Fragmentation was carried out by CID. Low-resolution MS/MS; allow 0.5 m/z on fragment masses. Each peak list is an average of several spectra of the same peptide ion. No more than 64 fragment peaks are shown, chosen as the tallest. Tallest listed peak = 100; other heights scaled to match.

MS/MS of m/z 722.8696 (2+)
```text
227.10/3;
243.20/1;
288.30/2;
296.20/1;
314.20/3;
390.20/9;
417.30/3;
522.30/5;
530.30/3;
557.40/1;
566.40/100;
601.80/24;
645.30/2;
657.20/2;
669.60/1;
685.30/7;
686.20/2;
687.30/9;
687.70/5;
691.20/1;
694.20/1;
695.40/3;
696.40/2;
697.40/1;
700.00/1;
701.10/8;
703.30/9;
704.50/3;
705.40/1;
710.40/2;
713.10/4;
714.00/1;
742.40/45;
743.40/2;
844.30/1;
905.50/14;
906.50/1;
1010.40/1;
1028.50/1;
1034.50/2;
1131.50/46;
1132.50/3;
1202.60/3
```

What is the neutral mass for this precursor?
1443.725 Da, calculated as (m/z − 1.00728) × 2.

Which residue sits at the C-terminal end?
Arginine, i.e. R.

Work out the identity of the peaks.
288.30 [y2 +LR]; 417.30 [y3 +E]; 530.30 [y4 +I]; 645.30 [y5 +D]; 742.40 [y6 +P]; 905.50 [y7 +Y]; 1131.50 [y9 +PE]; 566.40 [y9^2]; 1202.60 [y10 +A]; 601.80 [y10^2]; 314.20 [b3 +ELA]; 703.30 [b6 +PEY]; 1028.50 [b9 +PDI]; 296.20 [b3-H2O]; 522.30 [b5-H2O]; 685.30 [b6-H2O]; 686.20 [b6-H2O iso1]; 743.40 [y6 iso1]; 906.50 [y7 iso1]; 1132.50 [y9 iso1]

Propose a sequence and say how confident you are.
ELAPEYPDIELR [99%]

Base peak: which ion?
The ion observed at m/z 566.40 is y9^2. It represents the last 9 residues (PEYPDIELR), charge 2+.

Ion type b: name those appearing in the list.
b3, b6 and b9.

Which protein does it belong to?
Isocitrate dehydrogenase [NAD] subunit 2, mitochondrial (idh2, Q9USP8), residues 231 to 242.